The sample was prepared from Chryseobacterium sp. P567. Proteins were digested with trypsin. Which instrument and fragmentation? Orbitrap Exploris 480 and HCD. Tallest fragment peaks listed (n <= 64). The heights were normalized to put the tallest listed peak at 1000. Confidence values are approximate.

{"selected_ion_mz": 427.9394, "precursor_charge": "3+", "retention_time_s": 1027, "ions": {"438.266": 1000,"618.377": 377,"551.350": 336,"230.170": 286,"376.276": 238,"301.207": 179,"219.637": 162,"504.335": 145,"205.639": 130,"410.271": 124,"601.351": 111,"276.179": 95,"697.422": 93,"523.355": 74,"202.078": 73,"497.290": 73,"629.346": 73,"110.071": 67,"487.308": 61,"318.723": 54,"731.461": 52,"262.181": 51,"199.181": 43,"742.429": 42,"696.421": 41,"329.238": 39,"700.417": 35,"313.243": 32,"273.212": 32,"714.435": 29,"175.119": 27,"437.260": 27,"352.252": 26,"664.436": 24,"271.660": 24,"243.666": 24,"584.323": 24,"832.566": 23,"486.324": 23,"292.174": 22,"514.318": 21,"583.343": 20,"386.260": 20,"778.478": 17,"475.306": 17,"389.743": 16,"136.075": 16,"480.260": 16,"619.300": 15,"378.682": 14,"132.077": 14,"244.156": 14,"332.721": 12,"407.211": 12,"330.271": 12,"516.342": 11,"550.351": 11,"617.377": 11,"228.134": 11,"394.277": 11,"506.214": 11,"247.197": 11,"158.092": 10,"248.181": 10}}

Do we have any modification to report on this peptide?
Yes, it is modified: a TMT 6/10/11-plex tag on the N-terminus and a TMT 6/10/11-plex tag on K7.

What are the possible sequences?
1) [TMT6plex]-AHLINQK[TMT6plex], probability 99%

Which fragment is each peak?
immonium H = 110.071; b2++ = 219.637; int. IN = 228.134; tag ion = 230.170; y2-NH3++ = 244.156; a1 = 273.212; b3++ = 276.179; b1 = 301.207; b4++ = 332.721; y1 = 376.276; b5++ = 389.743; a2 = 410.271; b2 = 438.266; y2-H2O = 486.324; y2-NH3 = 487.308; y2 = 504.335; a3 = 523.355; b3 = 551.350; y3-NH3 = 601.351; y3 = 618.377; b4 = 664.436; y4-NH3 = 714.435; y4 = 731.461; b5 = 778.478